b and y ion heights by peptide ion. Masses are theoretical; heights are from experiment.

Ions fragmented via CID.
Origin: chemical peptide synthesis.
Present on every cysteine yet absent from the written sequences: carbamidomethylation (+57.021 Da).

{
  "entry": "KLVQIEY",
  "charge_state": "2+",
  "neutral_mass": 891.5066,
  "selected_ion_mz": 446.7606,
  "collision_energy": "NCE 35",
  "peak_list": [[182.081, 440, "y1"], [242.186, 30, "b2"], [311.124, 120, "y2"], [341.255, 150, "b3"], [356.224, 110, "b6(2+)"], [424.208, 180, "y3"], [469.313, 140, "b4"], [552.266, 130, "y4"], [582.397, 280, "b5"], [651.335, 40, "y5"], [711.440, 999, "b6"]]
}

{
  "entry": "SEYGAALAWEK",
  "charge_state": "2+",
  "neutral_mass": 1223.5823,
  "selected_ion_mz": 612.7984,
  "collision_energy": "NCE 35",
  "peak_list": [[217.082, 257, "b2"], [276.155, 106, "y2"], [380.145, 136, "b3"], [394.719, 45, "y7(2+)"], [437.167, 61, "b4"], [462.235, 424, "y3"], [504.761, 787, "y9(2+)"], [508.204, 227, "b5"], [533.272, 620, "y4"], [569.282, 76, "y10(2+)"], [579.241, 197, "b6"], [646.356, 424, "y5"], [692.325, 394, "b7"], [717.393, 530, "y6"], [763.362, 242, "b8"], [788.430, 166, "y7"], [845.452, 681, "y8"], [949.441, 151, "b9"], [1008.515, 999, "y9"], [1078.484, 121, "b10"]]
}

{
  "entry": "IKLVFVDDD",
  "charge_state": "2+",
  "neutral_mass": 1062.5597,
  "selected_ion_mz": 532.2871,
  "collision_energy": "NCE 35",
  "peak_list": [[242.186, 50, "b2"], [249.072, 60, "y2"], [350.741, 20, "b6(2+)"], [355.270, 30, "b3"], [364.099, 170, "y3"], [408.255, 10, "b7(2+)"], [454.339, 420, "b4"], [463.167, 160, "y4"], [465.768, 190, "b8(2+)"], [475.745, 130, "y8(2+)"], [601.407, 170, "b5"], [610.235, 999, "y5"], [700.476, 440, "b6"], [709.304, 50, "y6"], [815.503, 80, "b7"], [822.388, 150, "y7"], [930.529, 50, "b8"], [950.483, 30, "y8"]]
}

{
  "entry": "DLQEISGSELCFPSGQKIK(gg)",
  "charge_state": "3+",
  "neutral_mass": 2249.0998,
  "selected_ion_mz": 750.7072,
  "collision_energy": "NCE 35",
  "peak_list": [[229.118, 40, "b2"], [357.177, 70, "b3"], [436.253, 100, "y7(2+)"], [486.219, 280, "b4"], [502.335, 20, "y3"], [509.788, 100, "y8(2+)"], [589.803, 60, "y9(2+)"], [599.304, 270, "b5"], [630.393, 10, "y4"], [646.345, 100, "y10(2+)"], [686.336, 220, "b6"], [687.415, 100, "y5"], [710.866, 70, "y11(2+)"], [774.447, 40, "y6"], [782.893, 579, "y13(2+)"], [826.409, 999, "y14(2+)"], [830.389, 30, "b8"], [871.500, 180, "y7"], [882.951, 410, "y15(2+)"], [938.941, 70, "b17(2+)"], [947.472, 480, "y16(2+)"], [959.432, 20, "b9"], [1011.502, 180, "y17(2+)"], [1018.568, 50, "y8"], [1072.516, 20, "b10"], [1178.599, 20, "y9"], [1232.546, 10, "b11"]]
}